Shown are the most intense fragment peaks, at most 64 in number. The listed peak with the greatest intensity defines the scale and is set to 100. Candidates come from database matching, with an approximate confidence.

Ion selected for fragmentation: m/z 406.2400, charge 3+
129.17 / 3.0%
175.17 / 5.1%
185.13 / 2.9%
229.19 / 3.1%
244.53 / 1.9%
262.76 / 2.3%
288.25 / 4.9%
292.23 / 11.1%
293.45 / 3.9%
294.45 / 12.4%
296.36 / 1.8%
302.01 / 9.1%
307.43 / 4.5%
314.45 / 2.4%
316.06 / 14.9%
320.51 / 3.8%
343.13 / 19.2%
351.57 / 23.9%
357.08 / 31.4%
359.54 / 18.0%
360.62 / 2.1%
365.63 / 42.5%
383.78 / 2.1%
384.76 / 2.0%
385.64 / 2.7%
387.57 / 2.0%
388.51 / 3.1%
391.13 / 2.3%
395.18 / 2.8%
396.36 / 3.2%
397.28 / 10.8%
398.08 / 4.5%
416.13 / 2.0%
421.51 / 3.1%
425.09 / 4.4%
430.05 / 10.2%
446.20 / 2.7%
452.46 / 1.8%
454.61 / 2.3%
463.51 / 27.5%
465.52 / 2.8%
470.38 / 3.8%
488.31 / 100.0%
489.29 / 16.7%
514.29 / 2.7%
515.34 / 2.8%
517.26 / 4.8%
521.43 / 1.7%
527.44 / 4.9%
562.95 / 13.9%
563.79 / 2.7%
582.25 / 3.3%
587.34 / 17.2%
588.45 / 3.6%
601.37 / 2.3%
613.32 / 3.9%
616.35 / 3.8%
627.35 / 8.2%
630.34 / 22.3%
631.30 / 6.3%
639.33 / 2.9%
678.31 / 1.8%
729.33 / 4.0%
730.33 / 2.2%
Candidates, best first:
  YKPQLVEALR (secure, 99%)
Modifications: none
Error: +0.5 ppm
Intensity explained: 55%
Backbone bonds with an ion: 8 of 9
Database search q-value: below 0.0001
Protein match: Large ribosomal subunit protein uL16 (BEMITA_LOCUS2339, A0A9P0A2R8)
Residues: 144-153
Residues the ladder does not order: P3-Q4
Labelled peaks: 175.17 -> y1, 288.25 -> y2, 488.31 -> y4, 587.34 -> y5, 294.45 -> y5^2+, 463.51 -> y8^2+, 527.44 -> y9^2+, 292.23 -> b2, 517.26 -> b4, 630.34 -> b5, 316.06 -> b5^2+, 365.63 -> b6^2+, 430.05 -> b7^2+, 489.29 -> y4 M+1, 588.45 -> y5 M+1, 631.30 -> b5 M+1

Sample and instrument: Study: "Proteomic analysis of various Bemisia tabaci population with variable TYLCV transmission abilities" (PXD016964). Species of origin: Bemisia tabaci. Recorded for this sample: material: whole adult insects; medium: cotton seedlings. enzyme=trypsin. Acquisition was done on LTQ Orbitrap Velos. Fragment tolerance: 0.5 m/z.